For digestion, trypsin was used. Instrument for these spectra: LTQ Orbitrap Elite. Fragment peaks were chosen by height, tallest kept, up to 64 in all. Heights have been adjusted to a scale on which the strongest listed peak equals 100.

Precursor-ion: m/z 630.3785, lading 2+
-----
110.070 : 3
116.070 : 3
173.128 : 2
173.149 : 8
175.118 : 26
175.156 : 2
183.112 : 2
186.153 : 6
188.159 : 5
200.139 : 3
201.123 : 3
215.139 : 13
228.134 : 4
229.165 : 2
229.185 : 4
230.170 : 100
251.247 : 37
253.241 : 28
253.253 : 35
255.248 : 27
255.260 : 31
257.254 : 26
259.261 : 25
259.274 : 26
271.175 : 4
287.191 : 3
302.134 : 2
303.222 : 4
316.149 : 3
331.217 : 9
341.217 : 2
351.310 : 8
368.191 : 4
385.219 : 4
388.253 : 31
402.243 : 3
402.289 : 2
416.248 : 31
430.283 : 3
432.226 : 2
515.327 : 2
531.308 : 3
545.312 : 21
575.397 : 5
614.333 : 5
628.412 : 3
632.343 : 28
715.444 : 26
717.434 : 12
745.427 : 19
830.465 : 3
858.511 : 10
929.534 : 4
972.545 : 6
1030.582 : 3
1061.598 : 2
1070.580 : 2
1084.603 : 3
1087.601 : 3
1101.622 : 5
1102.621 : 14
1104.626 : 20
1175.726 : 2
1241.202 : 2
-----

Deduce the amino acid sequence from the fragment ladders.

With m/z 630.3785 and charge 2+, the precursor has a neutral mass of 1258.742 Da.

y series, C-terminal residue first, counted from water plus a proton (19.018):
y1 175.118: +156.100 = R
y3 402.243: +227.125 = a gap that may be A + R, or L/I + N, or Q + V (this step gives no order)
y4 515.327: +113.084 = L/I
y5 628.412: +113.085 = L/I
y6 715.444: +87.032 = S
y7 830.465: +115.021 = D
y8 929.534: +99.069 = V
From the end of the y ladder to the whole peptide (MH+): 330.22 = T with the terminal +229.16

We read the b series from the N-terminus, starting from a proton (1.007):
b1 331.217: +330.210 = T with the terminal +229.16
b2 430.283: +99.066 = V
b3 545.312: +115.029 = D
b4 632.343: +87.031 = S
b5 745.427: +113.084 = L/I
b6 858.511: +113.084 = L/I
b7 972.545: +114.034 = N
From the final b ion to the whole peptide (MH+ minus water): 269.19 = a gap that may be L/I + R (this step gives no order)

b 972.545 plus y 175.118 differs from the neutral mass plus two protons by 113.09 = L/I

Match = (+229.16)-TVDSLLNLR, mass (calc.) = 1258.745 Da. The masses do not tell L from I, so that choice is not read from the ladders.

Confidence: firm
Labelled peaks: 175.118 y1, 230.170 tag ion, 271.175 y2-NH3, 302.134 internal VDS, 303.222 a1, 316.149 internal DSL, 331.217 b1, 341.217 internal LLN, 385.219 y3-NH3, 402.243 y3, 402.289 a2, 430.283 b2, 515.327 y4, 545.312 b3, 614.333 b4-H2O, 628.412 y5, 632.343 b4, 715.444 y6, 717.434 a5, 745.427 b5, 830.465 y7, 858.511 b6, 929.534 y8, 972.545 b7